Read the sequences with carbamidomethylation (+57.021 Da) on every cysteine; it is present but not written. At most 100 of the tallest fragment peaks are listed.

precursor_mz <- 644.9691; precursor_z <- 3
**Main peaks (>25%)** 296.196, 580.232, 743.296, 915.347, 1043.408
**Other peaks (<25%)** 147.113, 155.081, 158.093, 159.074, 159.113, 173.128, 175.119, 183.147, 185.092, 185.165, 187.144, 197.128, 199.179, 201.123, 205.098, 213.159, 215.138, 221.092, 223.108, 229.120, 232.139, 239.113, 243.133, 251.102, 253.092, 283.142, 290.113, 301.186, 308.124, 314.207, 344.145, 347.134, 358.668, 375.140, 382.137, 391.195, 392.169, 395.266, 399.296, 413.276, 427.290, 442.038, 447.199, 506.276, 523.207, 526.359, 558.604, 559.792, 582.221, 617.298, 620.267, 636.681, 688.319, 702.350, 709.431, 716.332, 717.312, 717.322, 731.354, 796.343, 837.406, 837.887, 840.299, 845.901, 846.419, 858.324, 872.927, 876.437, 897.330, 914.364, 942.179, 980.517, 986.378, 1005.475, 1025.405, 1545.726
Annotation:
y1+ 175.119
y2+ 232.139
y3+ 392.169
y4+ 523.207
y5+ 580.232
y6+ 743.296
y7+ 858.324
y8+ 915.347
y9+ 986.378
y10+ 1043.408
b2+ 215.138
b3+ 314.207
b4+ 427.290
b5+ 526.359
y1-NH3+ 158.093
y3-NH3+ 375.140
b2-H2O+ 197.128
b3-H2O+ 296.196
b8-H2O+ 709.431
a2+ 187.144
a4+ 399.296
TV-CO internal 173.128
VL-CO internal 185.165
TV internal 201.123
VL internal 213.159
YG internal 221.092
SY-CO internal 223.108
SY internal 251.102
GSY-H2O internal 290.113
GSY internal 308.124
TVLV internal 413.276
Rank 1: ITVLVGGSYGAGN[Deamidated]YGMCGR
Certainty: confident
Chemical formula: C82H129N23O27S2; Calculated mass: 1931.8870 Da; Precursor error: -0.8 ppm; Share of listed intensity explained: 70%; Bond coverage: 14 of 18; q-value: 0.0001; Measured neutral mass: 1931.885 Da

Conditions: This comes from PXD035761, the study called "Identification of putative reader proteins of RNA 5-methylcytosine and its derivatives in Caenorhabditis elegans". The biological source of the sample is Caenorhabditis elegans. The sample: material: whole worm lysate, RNA bait pulldown; time: gravid adult; medium: NGM plates with E. coli HB101. Protease for the digest: trypsin. Instrument for these spectra: Q Exactive. Peaks come from MaxQuant's processed lists, in which most multiply charged fragments are given as 1+.